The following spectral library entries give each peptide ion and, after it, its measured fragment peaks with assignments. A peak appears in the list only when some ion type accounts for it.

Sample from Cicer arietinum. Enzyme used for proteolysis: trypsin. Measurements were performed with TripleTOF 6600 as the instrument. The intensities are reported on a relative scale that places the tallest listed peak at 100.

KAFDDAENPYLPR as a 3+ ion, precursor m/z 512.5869
971.408/2.6 "b9-NH3"
891.384/18.9 "b8"
874.356/8.7 "b8-NH3"
871.430/6.3 "y7-NH3"
777.338/29.1 "b7"
648.300/22.7 "b6"
645.371/100.0 "y5"
577.260/28.3 "b5"
548.323/47.4 "y4"
449.164/9.4 "AFDD internal"
385.254/40.9 "y3"
347.208/9.4 "b3"
323.189/47.2 "y5^2+"
272.169/15.7 "y2"
244.094/12.6 "EN internal"
226.080/9.4 "EN-H2O internal"
120.080/12.6 "immonium F"
Conf.: 99%

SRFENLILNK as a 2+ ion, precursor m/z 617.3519
1087.571/14.3 "b9"
973.557/42.8 "b8"
945.549/21.4 "a8"
860.461/100.0 "b7"
832.461/15.6 "a7"
747.375/64.7 "b6"
719.380/16.6 "a6"
520.256/14.3 "b4"
374.238/25.6 "y3"
374.185/7.1 "b6^2+"
261.151/28.6 "y2"
244.127/25.6 "y2-NH3"
147.113/14.3 "y1"
129.102/50.0 "y1-H2O"
Conf.: 95%